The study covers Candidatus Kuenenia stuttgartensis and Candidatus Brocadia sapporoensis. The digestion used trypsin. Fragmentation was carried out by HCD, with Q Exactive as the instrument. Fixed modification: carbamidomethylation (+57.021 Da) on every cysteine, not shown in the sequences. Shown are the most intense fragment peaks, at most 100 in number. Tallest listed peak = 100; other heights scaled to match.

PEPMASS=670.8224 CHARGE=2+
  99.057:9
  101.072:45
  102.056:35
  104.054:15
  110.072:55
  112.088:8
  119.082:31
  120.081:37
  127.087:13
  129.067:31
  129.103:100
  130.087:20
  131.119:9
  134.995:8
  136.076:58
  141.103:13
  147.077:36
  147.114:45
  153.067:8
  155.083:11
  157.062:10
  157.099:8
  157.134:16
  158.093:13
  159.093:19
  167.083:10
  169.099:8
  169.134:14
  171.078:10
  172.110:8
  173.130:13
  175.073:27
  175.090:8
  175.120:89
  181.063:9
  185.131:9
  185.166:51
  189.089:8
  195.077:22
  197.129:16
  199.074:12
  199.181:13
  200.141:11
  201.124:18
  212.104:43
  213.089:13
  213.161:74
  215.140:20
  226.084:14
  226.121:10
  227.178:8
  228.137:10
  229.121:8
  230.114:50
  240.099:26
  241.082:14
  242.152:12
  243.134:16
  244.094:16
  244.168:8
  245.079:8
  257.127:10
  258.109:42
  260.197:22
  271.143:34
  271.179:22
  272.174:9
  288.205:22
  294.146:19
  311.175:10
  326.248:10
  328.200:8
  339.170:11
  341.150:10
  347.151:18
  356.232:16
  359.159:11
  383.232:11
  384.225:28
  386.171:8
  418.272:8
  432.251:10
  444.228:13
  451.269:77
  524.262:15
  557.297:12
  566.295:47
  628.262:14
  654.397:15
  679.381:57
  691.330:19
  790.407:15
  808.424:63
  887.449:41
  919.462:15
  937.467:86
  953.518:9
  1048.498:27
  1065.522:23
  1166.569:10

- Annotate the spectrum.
  175.120 = y1 | 937.467 = y7 | 451.269 = y3 | 808.424 = y6 | 136.076 = imm Y | 679.381 = y5 | 566.295 = y4 | 101.072 = imm Q | 258.109 = b3-H2O | 147.077 = a2 | 102.056 = imm E | 1048.498 = y8-NH3 | 175.073 = b2 | 1065.522 = y8 | 271.179 = y2-NH3 | 288.205 = y2 | 919.462 = y7-H2O | 790.407 = y6-H2O | 524.262 = y8-H2O++ | 158.093 = y1-NH3 | 359.159 = internal TQE | 157.062 = b2-H2O | 1166.569 = y9 | 341.150 = internal TQE-H2O | 112.088 = imm R-NH3 | 386.171 = b4-H2O

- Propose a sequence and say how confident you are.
  SSTQEELDYLR, probability 99%

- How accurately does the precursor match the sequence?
  Calculated m/z: 670.8201; error: +3.5 ppm.